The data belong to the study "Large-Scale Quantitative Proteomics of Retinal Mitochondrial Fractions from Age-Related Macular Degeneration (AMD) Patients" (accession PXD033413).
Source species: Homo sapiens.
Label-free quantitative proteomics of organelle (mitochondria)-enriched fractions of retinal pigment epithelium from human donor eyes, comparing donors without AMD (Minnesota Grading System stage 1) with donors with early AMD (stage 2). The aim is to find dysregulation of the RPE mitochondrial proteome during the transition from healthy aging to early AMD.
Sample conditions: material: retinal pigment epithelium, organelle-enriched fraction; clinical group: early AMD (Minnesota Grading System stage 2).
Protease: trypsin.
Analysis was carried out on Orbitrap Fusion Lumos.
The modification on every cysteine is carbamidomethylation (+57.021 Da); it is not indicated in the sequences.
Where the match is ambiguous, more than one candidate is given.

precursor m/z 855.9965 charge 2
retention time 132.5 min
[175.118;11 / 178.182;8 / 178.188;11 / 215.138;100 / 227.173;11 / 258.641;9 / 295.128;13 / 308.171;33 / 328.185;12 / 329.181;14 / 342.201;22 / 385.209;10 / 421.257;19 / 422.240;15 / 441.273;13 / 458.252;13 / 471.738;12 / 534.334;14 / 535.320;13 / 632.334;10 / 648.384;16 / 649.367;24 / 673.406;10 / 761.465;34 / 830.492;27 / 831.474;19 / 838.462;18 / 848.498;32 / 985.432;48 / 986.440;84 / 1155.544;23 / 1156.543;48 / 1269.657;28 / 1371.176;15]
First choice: VAHILNISPPLNLNPV
How sure: very high, 99%
Modified residues: none; Molecular formula: C79H131N21O21; Bond coverage: 8 of 15; From protein: Hydroxysteroid dehydrogenase-like protein 2 (HSDL2, Q6YN16); Protein positions: 145-160; Measured neutral mass: 1709.978 Da; Peptide ends: one end was not made by the enzyme; Order taken from the database: V1-H3, P9-L13, P15-V16
Fragment ions: y2 (215.14), y3 (329.18), b3 (308.17), b4 (421.26), b5 (534.33), b6 (648.38), b7 (761.47), b8 (848.50), b8-H2O (830.49), b8-NH3 (831.47), internal PPLN (422.24), internal PPLNL (535.32), internal PPLNLN (649.37)